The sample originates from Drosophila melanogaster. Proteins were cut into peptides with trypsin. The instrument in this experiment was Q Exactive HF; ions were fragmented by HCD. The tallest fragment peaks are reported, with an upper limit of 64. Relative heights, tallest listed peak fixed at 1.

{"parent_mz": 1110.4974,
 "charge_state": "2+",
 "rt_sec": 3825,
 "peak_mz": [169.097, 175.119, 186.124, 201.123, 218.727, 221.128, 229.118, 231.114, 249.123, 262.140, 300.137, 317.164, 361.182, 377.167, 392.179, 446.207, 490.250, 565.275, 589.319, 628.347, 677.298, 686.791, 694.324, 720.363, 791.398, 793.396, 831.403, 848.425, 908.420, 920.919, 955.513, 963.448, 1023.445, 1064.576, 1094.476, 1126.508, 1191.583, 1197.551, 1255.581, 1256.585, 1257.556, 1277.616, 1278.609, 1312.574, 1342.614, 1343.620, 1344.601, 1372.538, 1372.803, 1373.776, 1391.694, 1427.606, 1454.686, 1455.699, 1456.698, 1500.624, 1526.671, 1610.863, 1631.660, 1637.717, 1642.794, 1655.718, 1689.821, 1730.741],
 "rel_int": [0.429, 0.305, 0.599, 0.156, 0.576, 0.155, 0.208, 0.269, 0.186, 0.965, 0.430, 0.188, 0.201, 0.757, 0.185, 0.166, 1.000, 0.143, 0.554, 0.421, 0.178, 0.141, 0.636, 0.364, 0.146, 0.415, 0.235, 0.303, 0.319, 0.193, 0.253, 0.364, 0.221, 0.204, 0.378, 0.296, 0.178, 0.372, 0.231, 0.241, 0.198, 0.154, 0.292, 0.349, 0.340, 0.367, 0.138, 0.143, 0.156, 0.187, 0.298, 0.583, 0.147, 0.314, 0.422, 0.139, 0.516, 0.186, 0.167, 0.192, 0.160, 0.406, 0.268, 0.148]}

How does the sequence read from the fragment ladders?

Precursor neutral mass is 2218.980 Da (m/z 1110.4974, charge state 2+).

Beginning at water plus a proton (19.018), read the y ions from the C-terminus:
y2 262.140: +243.122 = tentatively D + K, or R + S, order unknown
y3 377.167: +115.027 = D
y4 490.250: +113.083 = L/I
y5 589.319: +99.069 = V
y6 720.363: +131.044 = M
y7 848.425: +128.062 = Q
y8 963.448: +115.023 = D
y9 1126.508: +163.060 = Y
y10 1197.551: +71.043 = A
y11 1312.574: +115.023 = D
y12 1427.606: +115.032 = D
y13 1526.671: +99.065 = V
y14 1655.718: +129.047 = E
From the final y ion to the whole peptide (MH+): 564.27 = unidentified residues

b series (read from the N-terminus; start 1.007, a proton):
b2 249.123: +248.116 = tentatively F + T, order unknown
b ion 565.275: +316.152 = unidentified residues
b ion 694.324: +129.049 = E
b ion 793.396: +99.072 = V
b ion 908.420: +115.024 = D
b ion 1023.445: +115.025 = D
b ion 1094.476: +71.031 = A
b ion 1257.556: +163.080 = Y
b ion 1500.624: +243.068 = tentatively D + Q, or E + N, order unknown
b ion 1631.660: +131.036 = M
b ion 1730.741: +99.081 = V

Reading, N- to C-terminus: (248.116 Da)(316.152 Da)EVDDAYDQMVLD(243.122 Da) (unresolved stretches are given as masses). Leu and Ile weigh the same, so both are written L.

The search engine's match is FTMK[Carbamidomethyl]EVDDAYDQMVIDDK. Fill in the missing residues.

Gap 248.116 -> FT (248.116)
Gap 316.152 -> MK[Carbamidomethyl] (316.157)
Gap 243.122 -> DK (243.122)
Whole peptide: calculated 2218.976 Da, measured 2218.980.

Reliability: 0.90
Assignments: int. EV-CO 201.123; a2 221.128; int. EV 229.118; b2-H2O 231.114; b2 249.123; y2 262.140; int. MK[Carbamidomethyl] 317.164; y3 377.167; int. MK[Carbamidomethyl]E 446.207; y4 490.250; b4 565.275; y5 589.319; b5-NH3 677.298; b11^2 686.791; b5 694.324; y6 720.363; b6 793.396; y7-NH3 831.403; y7 848.425; b7 908.420; y15^2 920.919; y8 963.448; b8 1023.445; b9 1094.476; y9 1126.508; y10 1197.551; b10 1257.556; y11 1312.574; y12 1427.606; b12 1500.624; y13 1526.671; b13 1631.660; y14-H2O 1637.717; y14 1655.718; b14 1730.741